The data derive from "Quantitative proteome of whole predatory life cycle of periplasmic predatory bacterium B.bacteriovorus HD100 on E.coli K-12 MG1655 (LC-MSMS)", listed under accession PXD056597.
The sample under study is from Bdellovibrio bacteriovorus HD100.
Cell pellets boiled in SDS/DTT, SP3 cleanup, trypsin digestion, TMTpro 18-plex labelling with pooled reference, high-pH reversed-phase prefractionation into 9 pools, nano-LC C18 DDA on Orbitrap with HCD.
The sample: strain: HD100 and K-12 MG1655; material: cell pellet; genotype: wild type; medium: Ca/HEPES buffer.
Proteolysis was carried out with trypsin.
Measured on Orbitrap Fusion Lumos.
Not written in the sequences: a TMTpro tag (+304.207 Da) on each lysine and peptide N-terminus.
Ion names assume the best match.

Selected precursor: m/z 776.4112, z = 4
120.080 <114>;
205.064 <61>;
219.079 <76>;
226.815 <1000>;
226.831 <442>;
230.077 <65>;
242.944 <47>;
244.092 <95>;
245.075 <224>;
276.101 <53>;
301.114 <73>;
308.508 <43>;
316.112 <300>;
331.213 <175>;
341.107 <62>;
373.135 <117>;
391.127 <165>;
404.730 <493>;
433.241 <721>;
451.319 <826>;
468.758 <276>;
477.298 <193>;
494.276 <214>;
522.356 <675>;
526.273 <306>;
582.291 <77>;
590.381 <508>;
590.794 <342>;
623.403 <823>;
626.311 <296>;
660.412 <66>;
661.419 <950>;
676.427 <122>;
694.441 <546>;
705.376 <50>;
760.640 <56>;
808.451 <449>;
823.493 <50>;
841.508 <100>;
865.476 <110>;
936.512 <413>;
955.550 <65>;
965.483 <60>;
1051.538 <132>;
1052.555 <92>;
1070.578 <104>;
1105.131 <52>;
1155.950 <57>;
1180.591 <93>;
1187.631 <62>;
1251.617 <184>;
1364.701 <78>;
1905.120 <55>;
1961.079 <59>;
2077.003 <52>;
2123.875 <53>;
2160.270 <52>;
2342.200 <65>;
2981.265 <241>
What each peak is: y1 = 451.319 | y2 = 522.356 | y3 = 623.403 | y4 = 694.441 | y5 = 841.508 | y6 = 955.550 | y7 = 1070.578 | b2 = 477.298 | b3 = 590.381 | b4 = 661.419 | b5 = 808.451 | b6 = 865.476 | b7 = 936.512 | b8 = 1051.538 | b9 = 1180.591 | b10 = 1251.617 | b11 = 1364.701 | y4-H2O = 676.427 | y5-H2O = 823.493 | int M[+15.9949]G = 205.064 | int AM[+15.9949] = 219.079 | int DN = 230.077 | int GAD = 244.092 | int DE = 245.075 | int AM[+15.9949]G = 276.101 | int NGE = 301.114 | int ADE = 316.112 | int GADE = 373.135 | int M[+15.9949]GAD = 391.127 | imm(F) = 120.080
Putative IDs:
1. TALAM[+15.9949]GADEAIVVNGEGLDNFATAK	confident
Elemental formula: C122[13C]14H222N30[15N]4O45S | Mass error: -1.4 ppm | Organism: Bdellovibrio bacteriovorus | Order not shown by the fragments: T1-A2, V12-L18